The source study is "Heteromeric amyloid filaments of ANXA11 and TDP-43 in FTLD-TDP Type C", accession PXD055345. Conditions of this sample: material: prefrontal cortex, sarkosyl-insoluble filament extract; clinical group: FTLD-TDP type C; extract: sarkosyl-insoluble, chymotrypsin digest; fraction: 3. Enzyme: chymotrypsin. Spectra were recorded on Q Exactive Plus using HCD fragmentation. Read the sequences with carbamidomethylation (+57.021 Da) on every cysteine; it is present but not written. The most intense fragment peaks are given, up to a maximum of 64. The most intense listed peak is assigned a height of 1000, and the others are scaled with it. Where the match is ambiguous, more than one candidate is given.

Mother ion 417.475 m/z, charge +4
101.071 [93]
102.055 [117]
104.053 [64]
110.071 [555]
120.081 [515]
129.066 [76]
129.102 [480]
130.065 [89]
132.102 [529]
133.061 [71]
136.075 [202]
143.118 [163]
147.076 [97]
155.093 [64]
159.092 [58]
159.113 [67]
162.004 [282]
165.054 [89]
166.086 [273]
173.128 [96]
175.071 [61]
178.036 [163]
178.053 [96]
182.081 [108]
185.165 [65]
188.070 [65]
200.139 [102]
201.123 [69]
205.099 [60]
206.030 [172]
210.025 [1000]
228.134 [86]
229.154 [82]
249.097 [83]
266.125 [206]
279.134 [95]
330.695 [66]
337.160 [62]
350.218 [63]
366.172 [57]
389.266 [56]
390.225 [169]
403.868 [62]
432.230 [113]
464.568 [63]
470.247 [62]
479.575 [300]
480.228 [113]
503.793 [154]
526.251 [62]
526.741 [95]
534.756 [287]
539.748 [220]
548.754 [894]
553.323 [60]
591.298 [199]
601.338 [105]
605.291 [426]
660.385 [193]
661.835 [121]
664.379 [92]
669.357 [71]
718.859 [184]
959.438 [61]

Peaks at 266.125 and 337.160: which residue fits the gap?
The distance between the peaks is 71.035, which fits the residue mass of alanine (A), 71.037.

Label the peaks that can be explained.
Imm-Q = 101.071, Imm-H = 110.071, y1 = 132.102, b2-NH3 = 249.097, b2 = 266.125, b3 = 337.160, b10 3+ = 366.172, b11 3+ = 403.868, b13 3+ = 479.575, b9 2+ = 480.228, b10-H2O 2+ = 539.748, b10 2+ = 548.754, b11 2+ = 605.291, b12 2+ = 661.835, b13 2+ = 718.859, b9 = 959.438

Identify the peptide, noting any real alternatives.
HQAAQQGHTHIINVL 0.99

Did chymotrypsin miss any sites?
No, none.